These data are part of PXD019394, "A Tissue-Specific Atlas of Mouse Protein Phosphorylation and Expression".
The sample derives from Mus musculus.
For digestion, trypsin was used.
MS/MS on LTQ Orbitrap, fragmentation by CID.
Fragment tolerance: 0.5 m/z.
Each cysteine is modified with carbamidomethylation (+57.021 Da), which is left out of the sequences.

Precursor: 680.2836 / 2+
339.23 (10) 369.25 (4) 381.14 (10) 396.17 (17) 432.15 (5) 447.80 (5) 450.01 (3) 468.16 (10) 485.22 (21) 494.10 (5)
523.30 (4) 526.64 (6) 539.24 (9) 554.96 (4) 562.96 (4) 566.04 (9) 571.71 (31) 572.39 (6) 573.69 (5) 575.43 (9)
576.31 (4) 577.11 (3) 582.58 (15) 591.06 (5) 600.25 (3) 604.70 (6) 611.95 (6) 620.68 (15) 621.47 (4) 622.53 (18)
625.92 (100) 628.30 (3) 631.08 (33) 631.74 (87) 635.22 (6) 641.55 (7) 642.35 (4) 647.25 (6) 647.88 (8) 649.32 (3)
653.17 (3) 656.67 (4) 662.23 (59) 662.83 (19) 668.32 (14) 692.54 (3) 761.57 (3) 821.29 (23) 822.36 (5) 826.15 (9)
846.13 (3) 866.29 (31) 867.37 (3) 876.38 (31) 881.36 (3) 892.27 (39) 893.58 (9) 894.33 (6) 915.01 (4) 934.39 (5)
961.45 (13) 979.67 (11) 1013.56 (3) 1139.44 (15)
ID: RGS(+79.97)LPTEASCTT [98%]
Mods: phosphorylation on S3 | Formula: C50H87N16O24PS | Mass error: -0.8 ppm | Matched intensity: 41% | Backbone bonds with an ion: 6 of 11 | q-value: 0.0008 | Precursor neutral mass: 1358.553 Da
Identified fragments: 381.14 -> y3 or b3; 396.17 -> b4-H3PO4; 468.16 -> y4; 494.10 -> b4; 539.24 -> y5; 571.71 -> b11-H3PO4²⁺; 620.68 -> b11²⁺; 631.74 -> precursor-H3PO4²⁺; 668.32 -> y6; 821.29 -> b7; 822.36 -> b7+i; 866.29 -> y8; 867.37 -> y8+i; 881.36 -> b9-H3PO4; 892.27 -> b8; 961.45 -> b9-H2O or y9-H2O; 979.67 -> y9 or b9; 1139.44 -> b10